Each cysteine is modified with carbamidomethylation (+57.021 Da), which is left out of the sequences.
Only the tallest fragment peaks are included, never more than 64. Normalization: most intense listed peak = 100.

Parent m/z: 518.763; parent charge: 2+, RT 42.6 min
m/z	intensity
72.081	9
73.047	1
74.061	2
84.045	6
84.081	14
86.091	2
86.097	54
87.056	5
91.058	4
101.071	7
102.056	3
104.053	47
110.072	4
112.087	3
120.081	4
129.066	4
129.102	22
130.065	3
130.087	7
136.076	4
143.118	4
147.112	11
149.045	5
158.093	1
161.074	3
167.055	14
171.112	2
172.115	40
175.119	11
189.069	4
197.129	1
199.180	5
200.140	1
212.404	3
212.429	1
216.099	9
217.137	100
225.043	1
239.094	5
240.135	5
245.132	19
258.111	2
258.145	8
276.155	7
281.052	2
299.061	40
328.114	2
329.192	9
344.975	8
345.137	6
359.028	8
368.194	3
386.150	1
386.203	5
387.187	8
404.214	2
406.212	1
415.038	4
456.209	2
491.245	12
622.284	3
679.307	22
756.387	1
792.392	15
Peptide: MLLGMSQEK
Match probability: 0.99
PTMs: none; Chemical formula: C43H77N11O14S2; Theoretical neutral mass: 1035.5093 Da; Bonds covered: 7 of 8; Observed mass: 1035.511 Da
What each peak is:
m/z 217.137: a2
m/z 86.097: immonium L/I
m/z 104.053: immonium M
m/z 679.307: y6
m/z 129.102: y1-H2O
m/z 245.132: b2
m/z 792.392: y7
m/z 84.081: immonium K-NH3
m/z 491.245: y4
m/z 147.112: y1
m/z 216.099: int. SQ
m/z 258.145: y2-H2O
m/z 387.187: y3-NH3
m/z 276.155: y2
m/z 130.087: y1-NH3
m/z 101.071: immonium Q
m/z 345.137: int. SQE
m/z 84.045: immonium E-H2O
m/z 386.203: y3-H2O
m/z 189.069: int. GM
m/z 143.118: int. LG-CO
m/z 622.284: y5
m/z 102.056: immonium E
m/z 161.074: int. GM-CO
m/z 404.214: y3
m/z 171.112: int. LG
m/z 258.111: int. QE

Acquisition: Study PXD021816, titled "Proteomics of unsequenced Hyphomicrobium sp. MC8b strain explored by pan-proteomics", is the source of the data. The material is from Hyphomicrobium sp. MC8b. The sample: strain: MC8b; material: cells; medium: mineral minimal medium; time: exponential phase; genome: PRJEB40967. The proteins underwent trypsin digestion. MS instrument: Q Exactive HF.